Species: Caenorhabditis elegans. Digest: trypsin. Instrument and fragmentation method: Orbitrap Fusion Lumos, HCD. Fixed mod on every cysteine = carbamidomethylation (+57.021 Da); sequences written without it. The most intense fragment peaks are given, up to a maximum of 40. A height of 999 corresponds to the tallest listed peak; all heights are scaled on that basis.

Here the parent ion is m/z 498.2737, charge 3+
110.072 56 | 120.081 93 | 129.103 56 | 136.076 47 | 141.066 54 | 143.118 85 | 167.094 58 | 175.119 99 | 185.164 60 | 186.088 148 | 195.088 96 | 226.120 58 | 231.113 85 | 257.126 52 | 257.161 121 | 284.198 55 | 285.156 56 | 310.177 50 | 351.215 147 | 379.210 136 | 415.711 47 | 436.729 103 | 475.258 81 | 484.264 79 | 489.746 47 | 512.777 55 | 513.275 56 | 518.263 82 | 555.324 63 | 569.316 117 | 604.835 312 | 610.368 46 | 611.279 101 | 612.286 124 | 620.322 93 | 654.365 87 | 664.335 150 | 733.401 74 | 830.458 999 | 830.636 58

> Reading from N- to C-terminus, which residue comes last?
Residue: arginine (R).

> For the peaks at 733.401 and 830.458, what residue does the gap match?
Taking the difference yields 97.057, in agreement with proline (P), residue mass 97.053.

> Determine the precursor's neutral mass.
1491.799 Da, where the mass equals 3 times (m/z − 1.00728).

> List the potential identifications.
GGAVAIGHPLGMSGLR
Est. probability: 99%

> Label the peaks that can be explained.
- immonium H, 110.072
- internal-GH-CO, 167.094
- y1, 175.119
- b3, 186.088
- internal-GH, 195.088
- a4, 257.161
- internal-VAI, 284.198
- b4, 285.156
- internal-AIGH, 379.210
- y9-H2O^2, 475.258
- y9^2, 484.264
- y10^2, 512.777
- y10^2 13C, 513.275
- y11^2, 569.316
- y12^2, 604.835
- y6, 620.322
- y13^2, 654.365
- y7, 733.401
- y8, 830.458

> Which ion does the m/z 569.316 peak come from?
m/z 569.316, ion y11^2, the last 11 residues (IGHPLGMSGLR), charge 2+.

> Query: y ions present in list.
y1, y6, y7, y8, y9, y10, y11, y12 and y13.

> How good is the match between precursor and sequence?
The computed m/z is 498.2733; the error is therefore +0.8 ppm.

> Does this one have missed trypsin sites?
There are none.